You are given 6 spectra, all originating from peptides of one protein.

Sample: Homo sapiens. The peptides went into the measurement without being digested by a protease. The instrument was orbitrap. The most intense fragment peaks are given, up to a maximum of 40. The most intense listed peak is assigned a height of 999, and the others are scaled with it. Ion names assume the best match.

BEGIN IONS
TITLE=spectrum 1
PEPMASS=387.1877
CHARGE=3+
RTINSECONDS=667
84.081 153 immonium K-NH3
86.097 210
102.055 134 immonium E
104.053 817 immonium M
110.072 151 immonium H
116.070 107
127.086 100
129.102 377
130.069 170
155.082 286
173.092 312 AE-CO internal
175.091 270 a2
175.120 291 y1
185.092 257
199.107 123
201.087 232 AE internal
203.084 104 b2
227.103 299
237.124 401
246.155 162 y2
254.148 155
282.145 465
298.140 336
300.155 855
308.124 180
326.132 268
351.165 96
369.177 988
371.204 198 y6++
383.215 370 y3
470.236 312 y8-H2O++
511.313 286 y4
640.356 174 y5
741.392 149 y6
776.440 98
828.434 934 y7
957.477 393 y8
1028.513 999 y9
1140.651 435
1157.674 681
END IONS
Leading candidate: MAESTEKHAR, 0.99

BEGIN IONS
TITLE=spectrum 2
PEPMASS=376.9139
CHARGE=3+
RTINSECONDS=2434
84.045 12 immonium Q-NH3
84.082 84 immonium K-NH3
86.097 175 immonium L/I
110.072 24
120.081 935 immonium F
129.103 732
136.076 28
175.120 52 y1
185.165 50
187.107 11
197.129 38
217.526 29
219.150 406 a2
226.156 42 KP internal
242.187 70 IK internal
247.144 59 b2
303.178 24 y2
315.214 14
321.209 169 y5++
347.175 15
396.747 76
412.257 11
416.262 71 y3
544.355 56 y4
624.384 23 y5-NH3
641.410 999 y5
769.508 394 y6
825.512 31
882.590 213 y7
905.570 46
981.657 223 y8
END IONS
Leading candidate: FVIKPKIQR, 0.99

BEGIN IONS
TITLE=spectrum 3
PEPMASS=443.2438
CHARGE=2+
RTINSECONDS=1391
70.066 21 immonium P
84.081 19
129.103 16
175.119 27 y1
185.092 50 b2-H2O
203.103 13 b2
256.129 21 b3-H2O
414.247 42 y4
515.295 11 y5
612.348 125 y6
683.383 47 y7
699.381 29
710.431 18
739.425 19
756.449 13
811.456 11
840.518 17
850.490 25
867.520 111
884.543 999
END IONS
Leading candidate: TTAPTPAAR, 0.99

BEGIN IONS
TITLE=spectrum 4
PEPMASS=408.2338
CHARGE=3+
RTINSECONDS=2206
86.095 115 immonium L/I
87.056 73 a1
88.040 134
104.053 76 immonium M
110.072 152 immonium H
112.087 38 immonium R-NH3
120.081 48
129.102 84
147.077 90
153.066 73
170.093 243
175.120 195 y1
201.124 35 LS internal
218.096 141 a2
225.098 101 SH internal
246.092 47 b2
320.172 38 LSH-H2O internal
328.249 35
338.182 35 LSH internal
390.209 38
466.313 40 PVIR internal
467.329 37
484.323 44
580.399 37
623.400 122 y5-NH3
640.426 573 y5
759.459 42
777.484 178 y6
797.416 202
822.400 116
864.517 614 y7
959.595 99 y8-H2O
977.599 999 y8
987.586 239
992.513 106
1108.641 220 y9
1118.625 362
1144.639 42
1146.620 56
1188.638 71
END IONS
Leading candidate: NMLSHPVIRR, 0.99

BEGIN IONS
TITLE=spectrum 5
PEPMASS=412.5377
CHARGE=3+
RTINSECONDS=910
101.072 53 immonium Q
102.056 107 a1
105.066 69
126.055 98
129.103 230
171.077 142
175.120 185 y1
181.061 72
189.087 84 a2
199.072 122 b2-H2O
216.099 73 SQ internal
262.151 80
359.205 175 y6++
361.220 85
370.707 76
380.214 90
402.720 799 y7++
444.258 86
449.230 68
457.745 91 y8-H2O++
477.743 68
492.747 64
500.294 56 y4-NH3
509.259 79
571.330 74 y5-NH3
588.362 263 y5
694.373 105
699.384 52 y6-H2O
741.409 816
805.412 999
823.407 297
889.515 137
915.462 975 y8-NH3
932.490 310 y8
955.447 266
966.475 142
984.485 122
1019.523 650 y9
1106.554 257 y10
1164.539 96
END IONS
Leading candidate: ESSQSEASVRR, 0.99

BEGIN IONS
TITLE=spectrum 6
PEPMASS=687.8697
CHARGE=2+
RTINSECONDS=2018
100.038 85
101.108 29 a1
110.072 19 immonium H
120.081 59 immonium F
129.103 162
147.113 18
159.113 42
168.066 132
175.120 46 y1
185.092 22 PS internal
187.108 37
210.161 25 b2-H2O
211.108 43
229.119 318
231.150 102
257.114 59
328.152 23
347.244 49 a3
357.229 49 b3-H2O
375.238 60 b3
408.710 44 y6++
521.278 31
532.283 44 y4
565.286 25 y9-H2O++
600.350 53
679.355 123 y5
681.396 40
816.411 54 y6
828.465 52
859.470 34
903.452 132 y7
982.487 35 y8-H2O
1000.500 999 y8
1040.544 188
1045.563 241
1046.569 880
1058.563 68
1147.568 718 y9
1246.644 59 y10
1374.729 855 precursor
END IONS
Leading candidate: KVFPSHFTQQR, 0.99

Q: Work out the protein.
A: E3 ubiquitin-protein ligase HUWE1 (HUWE1, Q7Z6Z7).